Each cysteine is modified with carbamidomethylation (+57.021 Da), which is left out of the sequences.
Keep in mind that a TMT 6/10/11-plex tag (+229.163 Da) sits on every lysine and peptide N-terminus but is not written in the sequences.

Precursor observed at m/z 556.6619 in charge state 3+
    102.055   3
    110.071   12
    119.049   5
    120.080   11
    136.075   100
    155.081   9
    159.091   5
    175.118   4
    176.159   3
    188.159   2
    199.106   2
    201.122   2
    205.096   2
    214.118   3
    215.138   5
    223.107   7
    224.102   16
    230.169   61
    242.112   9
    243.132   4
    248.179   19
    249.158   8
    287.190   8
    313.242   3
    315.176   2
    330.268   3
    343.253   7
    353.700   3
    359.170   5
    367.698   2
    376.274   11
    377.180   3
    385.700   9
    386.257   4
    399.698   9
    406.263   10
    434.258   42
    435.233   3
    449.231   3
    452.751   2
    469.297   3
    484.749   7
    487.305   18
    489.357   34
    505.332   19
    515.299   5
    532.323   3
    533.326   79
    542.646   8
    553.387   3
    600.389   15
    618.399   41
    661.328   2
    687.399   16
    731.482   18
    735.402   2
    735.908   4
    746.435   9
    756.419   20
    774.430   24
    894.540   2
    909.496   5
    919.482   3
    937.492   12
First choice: GFVPGSYLEKL (confidence 0.99)
PTMs: only the fixed ones; Chemical formula: C74[13C]8H128N14[15N]2O20; Mass error: -3.7 ppm; Backbone bonds with an ion: 8 of 10; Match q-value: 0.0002; Taxon: Mus musculus; Residues whose order the peaks leave open: P4-G5, K10-L11
Explained peaks:
102.055: imm. E
120.080: imm. F
136.075: imm. Y
155.081: internal PG
215.138: internal LE-CO
224.102: internal PGS-H2O
230.169: cleaved tag
242.112: internal PGS
243.132: internal LE
287.190: b1
406.263: a2
434.258: b2
469.297: internal EK-H2O
487.305: internal EK
489.357: y2
505.332: a3
533.326: b3
600.389: y3-H2O
618.399: y3
687.399: b5
731.482: y4
746.435: a6
756.419: b6-H2O
774.430: b6
894.540: y5
909.496: a7
919.482: b7-H2O
937.492: b7

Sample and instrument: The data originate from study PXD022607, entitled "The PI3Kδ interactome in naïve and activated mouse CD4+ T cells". Sample source (organism): Mus musculus. Conditions of this sample: material: CD4+ T cell blasts; extract: streptavidin affinity purification; mixed: p110δ-AviTag vs control pull-down, unstimulated vs TCR-stimulated. Peptides were produced with trypsin as the protease. Peptides were fragmented with HCD and the spectra were recorded on Q Exactive Plus.